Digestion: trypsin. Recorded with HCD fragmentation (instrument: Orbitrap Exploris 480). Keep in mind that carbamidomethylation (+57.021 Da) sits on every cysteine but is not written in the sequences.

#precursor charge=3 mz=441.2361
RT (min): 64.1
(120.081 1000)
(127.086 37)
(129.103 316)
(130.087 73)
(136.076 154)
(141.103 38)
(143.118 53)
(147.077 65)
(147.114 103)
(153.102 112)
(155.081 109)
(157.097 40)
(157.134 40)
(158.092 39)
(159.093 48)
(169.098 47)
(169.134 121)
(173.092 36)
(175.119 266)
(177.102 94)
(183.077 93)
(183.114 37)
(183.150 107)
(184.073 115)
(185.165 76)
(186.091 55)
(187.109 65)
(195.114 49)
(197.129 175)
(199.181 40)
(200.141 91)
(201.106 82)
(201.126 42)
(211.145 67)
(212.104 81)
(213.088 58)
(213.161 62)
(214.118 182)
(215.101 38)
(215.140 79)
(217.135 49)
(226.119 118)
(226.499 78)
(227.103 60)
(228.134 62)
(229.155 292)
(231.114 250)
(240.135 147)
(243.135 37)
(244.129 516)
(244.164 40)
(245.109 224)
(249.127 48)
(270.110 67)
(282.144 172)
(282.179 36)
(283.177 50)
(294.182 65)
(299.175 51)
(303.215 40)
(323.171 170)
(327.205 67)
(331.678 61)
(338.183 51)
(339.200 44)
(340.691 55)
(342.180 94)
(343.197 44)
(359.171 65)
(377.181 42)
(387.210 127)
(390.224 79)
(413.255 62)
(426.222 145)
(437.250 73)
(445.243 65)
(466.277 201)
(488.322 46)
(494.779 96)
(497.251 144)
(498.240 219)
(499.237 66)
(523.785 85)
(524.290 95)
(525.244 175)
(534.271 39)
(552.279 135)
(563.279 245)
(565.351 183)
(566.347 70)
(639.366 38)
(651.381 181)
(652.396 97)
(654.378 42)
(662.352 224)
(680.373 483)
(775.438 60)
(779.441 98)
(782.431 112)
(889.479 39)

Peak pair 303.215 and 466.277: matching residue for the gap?
It works out to 163.062, which fits tyrosine (Y) (residue mass 163.063).

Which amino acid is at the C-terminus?
Lysine, i.e. K.

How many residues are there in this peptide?
Residue count: 11.

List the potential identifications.
[-17.0265]-QFNGLVDVYRK (near certain)

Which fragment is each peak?
120.08 is immonium F, 680.37 is y5, 129.10 is y1-H2O, 231.11 is a2, 466.28 is y3, 565.35 is y4, 525.24 is b5-H2O, 136.08 is immonium Y, 147.11 is y1, 779.44 is y6, 524.29 is y9-NH3 2+ isotope, 523.79 is y9-NH3 2+, 390.22 is y6 2+, 130.09 is y1-NH3, 340.69 is y5 2+, 283.18 is y4 2+, 303.22 is y2, 534.27 is DVYR internal

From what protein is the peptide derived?
ADP/ATP translocase (PET9, A0ABP0CNR1, Sporothrix eucalyptigena), residues 162 to 172; the same sequence is also encoded elsewhere (other genes: 1).

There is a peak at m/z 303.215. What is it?
Identity of m/z 303.215: y2 - the last 2 residues (RK), charge 1+.

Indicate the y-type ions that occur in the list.
y1, y2, y3, y4, y5 and y6.

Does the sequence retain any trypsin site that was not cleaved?
The peptide has 1, after R10.